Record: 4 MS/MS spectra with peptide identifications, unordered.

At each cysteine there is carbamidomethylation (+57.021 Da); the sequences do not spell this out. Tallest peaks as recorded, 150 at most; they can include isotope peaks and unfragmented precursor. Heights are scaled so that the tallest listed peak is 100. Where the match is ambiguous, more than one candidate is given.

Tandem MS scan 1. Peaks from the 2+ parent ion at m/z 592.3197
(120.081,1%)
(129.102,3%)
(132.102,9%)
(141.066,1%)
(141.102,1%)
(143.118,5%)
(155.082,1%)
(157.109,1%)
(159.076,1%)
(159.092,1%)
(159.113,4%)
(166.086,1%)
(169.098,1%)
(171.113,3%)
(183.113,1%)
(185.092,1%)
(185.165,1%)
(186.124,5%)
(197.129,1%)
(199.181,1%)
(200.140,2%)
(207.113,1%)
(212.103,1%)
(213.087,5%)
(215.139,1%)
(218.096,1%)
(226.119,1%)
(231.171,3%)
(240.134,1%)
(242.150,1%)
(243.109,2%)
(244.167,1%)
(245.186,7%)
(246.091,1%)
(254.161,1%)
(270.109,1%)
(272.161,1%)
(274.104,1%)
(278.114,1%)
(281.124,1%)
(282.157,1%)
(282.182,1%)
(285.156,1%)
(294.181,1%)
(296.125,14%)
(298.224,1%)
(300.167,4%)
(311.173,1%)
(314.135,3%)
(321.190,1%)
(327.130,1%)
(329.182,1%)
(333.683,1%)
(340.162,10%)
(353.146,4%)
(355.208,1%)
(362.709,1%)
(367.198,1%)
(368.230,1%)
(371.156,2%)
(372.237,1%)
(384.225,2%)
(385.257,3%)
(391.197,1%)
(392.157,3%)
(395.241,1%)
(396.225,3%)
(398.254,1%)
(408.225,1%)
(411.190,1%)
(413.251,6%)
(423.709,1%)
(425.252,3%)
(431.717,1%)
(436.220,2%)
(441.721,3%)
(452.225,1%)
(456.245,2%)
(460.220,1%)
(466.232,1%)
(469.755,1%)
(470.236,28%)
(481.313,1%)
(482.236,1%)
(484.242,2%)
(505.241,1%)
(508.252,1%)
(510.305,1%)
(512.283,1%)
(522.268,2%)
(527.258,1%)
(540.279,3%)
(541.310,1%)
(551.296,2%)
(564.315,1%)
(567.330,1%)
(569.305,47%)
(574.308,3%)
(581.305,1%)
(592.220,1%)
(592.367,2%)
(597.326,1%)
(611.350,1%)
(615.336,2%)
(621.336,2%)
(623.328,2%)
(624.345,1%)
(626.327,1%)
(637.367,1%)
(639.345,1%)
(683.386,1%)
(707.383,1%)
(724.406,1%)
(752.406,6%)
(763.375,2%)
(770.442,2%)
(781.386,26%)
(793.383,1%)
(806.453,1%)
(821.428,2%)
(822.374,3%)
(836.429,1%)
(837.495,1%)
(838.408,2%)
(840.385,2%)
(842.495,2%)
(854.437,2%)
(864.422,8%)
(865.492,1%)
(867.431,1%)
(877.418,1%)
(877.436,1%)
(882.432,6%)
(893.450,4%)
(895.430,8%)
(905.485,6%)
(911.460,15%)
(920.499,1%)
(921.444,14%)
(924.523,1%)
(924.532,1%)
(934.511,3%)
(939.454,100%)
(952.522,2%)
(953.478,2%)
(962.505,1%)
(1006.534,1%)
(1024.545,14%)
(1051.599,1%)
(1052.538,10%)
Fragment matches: 132.102 -> y1 +L; 245.186 -> y2 +L; 615.336 -> y6; 254.161 -> b2 +RP; 355.208 -> b3 +T; 470.236 -> b4 +D; 569.305 -> b5 +V; 285.156 -> b5²⁺; 333.683 -> b6²⁺ +P; 781.386 -> b7 +D; 391.197 -> b7²⁺; 882.432 -> b8 +T; 441.721 -> b8²⁺; 939.454 -> b9 +G; 1052.538 -> b10 +L; 597.326 -> y6-H2O; 452.225 -> b4-H2O; 551.296 -> b5-H2O; 763.375 -> b7-H2O; 864.422 -> b8-H2O; 921.444 -> b9-H2O; 541.310 -> a5; 854.437 -> a8; 911.460 -> a9; 1024.545 -> a10; 141.066 -> int TG-H2O; 143.118 -> int GL-CO; 159.076 -> int TG; 171.113 -> int GL; 185.092 -> int PD-CO; 197.129 -> int VP; 213.087 -> int PD; 272.161 -> int TGL; 274.104 -> int DTG; 296.125 -> int PTD-H2O; 314.135 -> int PTD; 371.156 -> int PDTG; 484.242 -> int PDTGL
Candidate: RPTDVPDTGLL (99%)
Modified residues: none; Error: +0.3 ppm; Share of listed intensity explained: 67%; Source protein: Serine/threonine-protein phosphatase PP1-alpha (gsp-1, Q27497); Organism: Caenorhabditis elegans; Precursor neutral mass: 1182.625 Da; Residues whose order the peaks leave open: R1-P2

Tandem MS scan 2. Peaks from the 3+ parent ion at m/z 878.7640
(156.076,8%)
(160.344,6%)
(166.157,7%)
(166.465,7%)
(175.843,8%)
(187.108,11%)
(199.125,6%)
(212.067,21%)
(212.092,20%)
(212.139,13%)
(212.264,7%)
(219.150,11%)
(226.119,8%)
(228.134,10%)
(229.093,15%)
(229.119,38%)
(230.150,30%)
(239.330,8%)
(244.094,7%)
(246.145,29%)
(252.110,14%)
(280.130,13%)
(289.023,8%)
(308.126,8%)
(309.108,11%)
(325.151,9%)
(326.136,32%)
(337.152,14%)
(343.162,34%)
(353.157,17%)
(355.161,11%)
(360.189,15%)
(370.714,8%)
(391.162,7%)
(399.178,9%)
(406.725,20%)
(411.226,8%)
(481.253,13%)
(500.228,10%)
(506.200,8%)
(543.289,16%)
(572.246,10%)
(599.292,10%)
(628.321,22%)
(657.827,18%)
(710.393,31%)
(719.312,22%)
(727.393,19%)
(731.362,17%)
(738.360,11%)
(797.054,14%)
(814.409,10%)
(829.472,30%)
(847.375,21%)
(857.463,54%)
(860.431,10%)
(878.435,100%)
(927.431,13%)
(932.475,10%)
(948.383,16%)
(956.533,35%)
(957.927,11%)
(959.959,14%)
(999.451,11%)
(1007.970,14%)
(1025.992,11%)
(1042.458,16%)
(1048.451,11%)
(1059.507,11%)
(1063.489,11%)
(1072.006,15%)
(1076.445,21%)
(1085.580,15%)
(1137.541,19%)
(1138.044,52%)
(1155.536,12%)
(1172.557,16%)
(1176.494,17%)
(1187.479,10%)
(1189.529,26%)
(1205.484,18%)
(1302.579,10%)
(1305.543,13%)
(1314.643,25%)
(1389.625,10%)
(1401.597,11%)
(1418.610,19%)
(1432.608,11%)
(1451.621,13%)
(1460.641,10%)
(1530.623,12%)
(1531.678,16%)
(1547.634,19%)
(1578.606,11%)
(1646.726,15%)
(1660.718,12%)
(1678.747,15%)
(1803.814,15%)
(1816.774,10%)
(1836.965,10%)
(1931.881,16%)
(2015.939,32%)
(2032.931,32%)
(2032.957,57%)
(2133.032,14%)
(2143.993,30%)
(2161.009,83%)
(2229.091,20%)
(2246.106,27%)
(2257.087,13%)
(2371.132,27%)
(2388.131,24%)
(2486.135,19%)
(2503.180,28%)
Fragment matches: 246.145 -> y2 +NL; 360.189 -> y3 +N; 1172.557 -> y10; 230.150 -> b2 +TK; 710.393 -> b6; 857.463 -> b7 +F; 956.533 -> b8 +V; 1085.580 -> b9 +E; 543.289 -> b9²⁺; 1314.643 -> b12 +GGD; 657.827 -> b12²⁺; 731.362 -> b13²⁺ +F; 2032.957 -> b18; 2161.009 -> b19 +Q; 1137.541 -> b20²⁺ +I; 2388.131 -> b21 +N; 228.134 -> y2-H2O; 229.119 -> y2-NH3; 343.162 -> y3-NH3; 1155.536 -> y10-NH3; 1531.678 -> y14-NH3; 1660.718 -> y15-NH3; 212.139 -> b2-H2O; 2015.939 -> b18-NH3; 1007.970 -> b18-H2O²⁺; 2143.993 -> b19-NH3; 1072.006 -> b19-H2O²⁺; 2257.087 -> b20-NH3; 2371.132 -> b21-NH3; 829.472 -> a7; 878.435 -> parent³⁺; 229.093 -> int NN; 244.094 -> int DQ; 252.110 -> int NH; 353.157 -> int TNH; 399.178 -> int NHF; 481.253 -> int KTNH; 500.228 -> int TNHF; 1138.044 -> b20²⁺ 13C
Candidate: TKKTNHFVEGGDFGNREDQINNL as its M+1 isotope (99%)
Modified residues: none; Share of listed intensity explained: 50%; Source protein: Large ribosomal subunit protein uL30 (rpl-7, O01802); Organism: Caenorhabditis elegans; Precursor neutral mass: 2633.270 Da (M+1 peak); Residues whose order the peaks leave open: T1-K2, K3-H6, G10-D12, G14-D18, N22-L23

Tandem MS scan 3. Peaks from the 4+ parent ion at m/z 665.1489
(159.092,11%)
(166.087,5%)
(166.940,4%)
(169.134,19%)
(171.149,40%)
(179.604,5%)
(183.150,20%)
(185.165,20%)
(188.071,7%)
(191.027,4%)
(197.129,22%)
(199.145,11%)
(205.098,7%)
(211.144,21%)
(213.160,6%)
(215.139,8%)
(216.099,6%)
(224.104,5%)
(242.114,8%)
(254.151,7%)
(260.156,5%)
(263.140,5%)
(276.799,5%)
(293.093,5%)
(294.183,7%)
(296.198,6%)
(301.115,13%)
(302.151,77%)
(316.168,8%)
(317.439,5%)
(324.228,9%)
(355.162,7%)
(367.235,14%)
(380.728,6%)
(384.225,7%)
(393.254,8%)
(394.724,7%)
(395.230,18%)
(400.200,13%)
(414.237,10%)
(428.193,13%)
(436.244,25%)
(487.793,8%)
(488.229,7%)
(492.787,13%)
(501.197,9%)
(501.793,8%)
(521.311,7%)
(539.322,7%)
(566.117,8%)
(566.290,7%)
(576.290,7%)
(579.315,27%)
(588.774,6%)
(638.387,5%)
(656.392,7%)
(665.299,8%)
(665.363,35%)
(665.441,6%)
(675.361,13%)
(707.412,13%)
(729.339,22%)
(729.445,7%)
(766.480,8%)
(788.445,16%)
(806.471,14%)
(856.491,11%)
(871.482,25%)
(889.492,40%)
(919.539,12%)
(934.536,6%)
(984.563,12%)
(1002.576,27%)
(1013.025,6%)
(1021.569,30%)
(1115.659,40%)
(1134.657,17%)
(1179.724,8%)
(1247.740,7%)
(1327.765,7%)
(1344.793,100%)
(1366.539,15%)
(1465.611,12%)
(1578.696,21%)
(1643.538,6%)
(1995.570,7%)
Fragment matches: 166.087 -> y1 +F; 294.183 -> y2 +K; 395.230 -> y3 +T; 579.315 -> y5 +PS; 707.412 -> y6 +K; 806.471 -> y7 +V; 934.536 -> y8 +Q; 1021.569 -> y9 +S; 1134.657 -> y10 +L; 1247.740 -> y11 +L; 1344.793 -> y12 +P; 729.445 -> y13²⁺ +I; 638.387 -> y18³⁺; 199.145 -> b2 +VV; 296.198 -> b3 +P; 1327.765 -> y12-NH3; 171.149 -> a2; 324.228 -> int IIP; 414.237 -> int KPST; 539.322 -> int PLLSQ
Candidate: VVPVVGGHAGITIIPLLSQVKPSTKF (99%)
Modified residues: none; Error: -0.6 ppm; Share of listed intensity explained: 29%; Source protein: Malate dehydrogenase, mitochondrial (mdh-2, O02640); Organism: Caenorhabditis elegans; Precursor neutral mass: 2656.566 Da; Residues whose order the peaks leave open: V4-H8, A9-I13, P22-S23

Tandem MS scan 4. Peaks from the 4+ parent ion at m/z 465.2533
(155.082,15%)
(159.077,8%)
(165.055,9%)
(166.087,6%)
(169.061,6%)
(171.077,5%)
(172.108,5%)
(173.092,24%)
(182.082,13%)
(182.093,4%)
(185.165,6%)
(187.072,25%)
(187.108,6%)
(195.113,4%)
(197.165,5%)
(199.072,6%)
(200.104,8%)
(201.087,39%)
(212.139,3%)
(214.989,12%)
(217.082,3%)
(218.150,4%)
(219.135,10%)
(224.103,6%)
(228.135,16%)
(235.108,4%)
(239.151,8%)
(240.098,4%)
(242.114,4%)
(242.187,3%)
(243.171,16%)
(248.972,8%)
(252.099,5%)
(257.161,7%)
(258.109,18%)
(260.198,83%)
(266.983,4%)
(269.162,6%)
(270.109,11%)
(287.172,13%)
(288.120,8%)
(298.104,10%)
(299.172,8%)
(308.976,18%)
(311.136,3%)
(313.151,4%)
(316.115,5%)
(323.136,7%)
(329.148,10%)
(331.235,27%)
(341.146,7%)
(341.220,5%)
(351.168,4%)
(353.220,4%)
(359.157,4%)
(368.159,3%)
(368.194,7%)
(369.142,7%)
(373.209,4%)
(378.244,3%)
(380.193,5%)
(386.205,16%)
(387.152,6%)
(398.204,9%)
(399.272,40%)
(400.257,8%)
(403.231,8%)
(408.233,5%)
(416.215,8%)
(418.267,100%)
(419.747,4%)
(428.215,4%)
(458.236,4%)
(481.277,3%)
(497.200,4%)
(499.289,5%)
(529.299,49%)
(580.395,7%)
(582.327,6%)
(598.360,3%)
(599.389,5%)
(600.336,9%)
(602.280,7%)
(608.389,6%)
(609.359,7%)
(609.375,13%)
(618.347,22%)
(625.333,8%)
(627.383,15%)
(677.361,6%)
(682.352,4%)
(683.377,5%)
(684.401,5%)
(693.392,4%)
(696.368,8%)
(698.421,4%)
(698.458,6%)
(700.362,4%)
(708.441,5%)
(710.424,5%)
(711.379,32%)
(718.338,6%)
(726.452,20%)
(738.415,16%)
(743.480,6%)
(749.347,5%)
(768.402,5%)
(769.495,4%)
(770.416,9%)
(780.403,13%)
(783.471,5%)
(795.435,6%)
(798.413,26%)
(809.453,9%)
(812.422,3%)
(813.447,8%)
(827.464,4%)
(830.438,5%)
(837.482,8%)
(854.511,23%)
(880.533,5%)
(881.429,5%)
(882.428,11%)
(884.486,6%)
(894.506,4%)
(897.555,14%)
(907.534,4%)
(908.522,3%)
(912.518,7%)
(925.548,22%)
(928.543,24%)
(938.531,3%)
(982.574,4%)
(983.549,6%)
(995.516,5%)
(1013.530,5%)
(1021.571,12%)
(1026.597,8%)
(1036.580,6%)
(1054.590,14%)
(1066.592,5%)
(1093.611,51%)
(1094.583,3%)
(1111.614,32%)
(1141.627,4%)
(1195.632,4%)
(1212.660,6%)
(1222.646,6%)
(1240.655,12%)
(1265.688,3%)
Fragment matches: 260.198 -> y2 +KL; 331.235 -> y3 +A; 418.267 -> y4 +S; 618.347 -> y6 +AE; 257.161 -> b2 +KQ; 386.205 -> b3 +E; 627.383 -> b5 +KI; 726.452 -> b6 +V; 854.511 -> b7 +Q; 925.548 -> b8 +A; 1054.590 -> b9 +E; 1111.614 -> b10 +G; 1240.655 -> b11 +E; 242.187 -> y2-H2O; 243.171 -> y2-NH3; 400.257 -> y4-H2O; 529.299 -> y5-H2O; 600.336 -> y6-H2O; 239.151 -> b2-H2O; 368.194 -> b3-H2O; 609.375 -> b5-H2O; 708.441 -> b6-H2O; 837.482 -> b7-NH3; 907.534 -> b8-H2O; 908.522 -> b8-NH3; 1036.580 -> b9-H2O; 1093.611 -> b10-H2O; 1094.583 -> b10-NH3; 1222.646 -> b11-H2O; 599.389 -> a5; 698.458 -> a6; 897.555 -> a8; 1026.597 -> a9; 1212.660 -> a11; 159.077 -> int SA; 169.061 -> int EG-H2O; 172.108 -> int QA-CO; 173.092 -> int AE-CO; 187.072 -> int EG; 199.072 -> int ES-H2O; 200.104 -> int QA; 201.087 -> int AE; 217.082 -> int ES; 228.135 -> int VQ; 240.098 -> int QE-H2O; 258.109 -> int QE; 269.162 -> int SAK-H2O; 270.109 -> int AES-H2O; 287.172 -> int SAK; 288.120 -> int AES; 298.104 -> int EGE-H2O; 299.172 -> int VQA; 311.136 -> int QAE-H2O; 316.115 -> int EGE; 329.148 -> int QAE; 341.220 -> int IVQ; 359.157 -> int AESA; 387.152 -> int AEGE; 416.215 -> int ESAK; 428.215 -> int VQAE; 499.289 -> int QEKI
Candidate: KQEKIVQAEGEAESAKL (99%)
Modified residues: none; Error: -0.1 ppm; Share of listed intensity explained: 59%; Source protein: Mitochondrial prohibitin complex protein 2 (phb-2, P50093); Organism: Caenorhabditis elegans; Precursor neutral mass: 1856.984 Da; Residues whose order the peaks leave open: K1-Q2, K4-I5, A12-E13, K16-L17

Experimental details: Species: Caenorhabditis elegans. Protease: chymotrypsin.